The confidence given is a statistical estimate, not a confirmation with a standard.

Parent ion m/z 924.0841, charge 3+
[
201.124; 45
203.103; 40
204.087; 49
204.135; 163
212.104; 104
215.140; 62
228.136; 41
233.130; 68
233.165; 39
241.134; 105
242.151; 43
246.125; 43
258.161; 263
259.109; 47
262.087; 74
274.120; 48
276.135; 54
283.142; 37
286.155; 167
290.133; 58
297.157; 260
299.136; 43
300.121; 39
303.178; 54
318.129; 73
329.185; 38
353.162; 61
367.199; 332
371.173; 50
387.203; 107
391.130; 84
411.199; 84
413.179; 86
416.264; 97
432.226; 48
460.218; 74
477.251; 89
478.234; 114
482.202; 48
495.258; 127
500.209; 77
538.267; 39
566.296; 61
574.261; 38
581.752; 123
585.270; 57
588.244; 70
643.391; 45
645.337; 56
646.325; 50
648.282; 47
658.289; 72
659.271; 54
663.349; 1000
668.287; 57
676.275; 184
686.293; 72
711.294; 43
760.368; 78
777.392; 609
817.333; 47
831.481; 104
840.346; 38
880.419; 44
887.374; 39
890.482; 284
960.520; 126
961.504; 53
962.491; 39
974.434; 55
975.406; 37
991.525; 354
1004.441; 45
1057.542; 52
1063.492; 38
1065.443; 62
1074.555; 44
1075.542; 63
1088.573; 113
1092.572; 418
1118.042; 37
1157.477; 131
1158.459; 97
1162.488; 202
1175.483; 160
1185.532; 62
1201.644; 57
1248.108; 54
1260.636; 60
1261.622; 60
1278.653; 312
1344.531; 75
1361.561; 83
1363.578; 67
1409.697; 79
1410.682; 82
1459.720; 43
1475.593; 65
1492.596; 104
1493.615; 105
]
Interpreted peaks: y(2) +GK = 204.14, y(3) +Y = 367.20, y(4) +Q = 495.26, y(5) +A = 566.30, y(6) +P = 663.35, y(7) +N = 777.39, y(8) +L = 890.48, y(9) +T = 991.53, y(10) +T = 1092.57, y(11) +W = 1278.65, y(12) +M = 1409.70, b(2) +WV = 286.16, b(3) +T = 387.20, b(5) +C[Carbamidomethyl]E = 676.28, b(7) +PN = 887.37, b(10) +SNS = 1175.48, b(11) +W = 1361.56, b(12) +M = 1492.60, y(4)-H2O = 477.25, y(4)-NH3 = 478.23, y(6)-NH3 = 646.33, y(7)-NH3 = 760.37, y(10)-H2O = 1074.56, y(10)-NH3 = 1075.54, y(11)-H2O = 1260.64, y(11)-NH3 = 1261.62, b(10)-H2O = 1157.48, b(10)-NH3 = 1158.46, b(11)-NH3 = 1344.53, a(2) = 258.16, a(5) = 648.28, int VT = 201.12, int TT = 203.10, int PN = 212.10, int TL = 215.14, int LN = 228.14, int SW-CO = 246.13, int TC[Carbamidomethyl] = 262.09, int SW = 274.12, int NPA = 283.14, int WM-CO = 290.13, int PAQ = 297.16, int PNS = 299.14, int WM = 318.13, int TLN = 329.19, int TC[Carbamidomethyl]E = 391.13, int NPAQ = 411.20, int PNSN = 413.18, int PAQY = 460.22, int PNSNS = 500.21, int PNSNSW = 686.29
Candidate: WVTC[Carbamidomethyl]EPNSNSWMWTTLNPAQYGK, high
Formula: C124H176N32O37S2
Matched intensity: 70%
Bonds covered: 16 of 22
Protein match: Xyloglucan endotransglucosylase/hydrolase protein 14 (XTH14, Q9ZSU4)

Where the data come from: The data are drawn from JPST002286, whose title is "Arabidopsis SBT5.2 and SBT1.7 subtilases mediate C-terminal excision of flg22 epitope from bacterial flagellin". Experimental condition: organism: Arabidopsis thaliana; strain: Columbia; material: submerged culture medium; genotype: wild type; medium: B5 liquid medium with 1% sucrose; extract: Lys-C/trypsin digest. Proteins were cut into peptides with trypsin. Acquisition details: instrument Q Exactive, fragmentation HCD.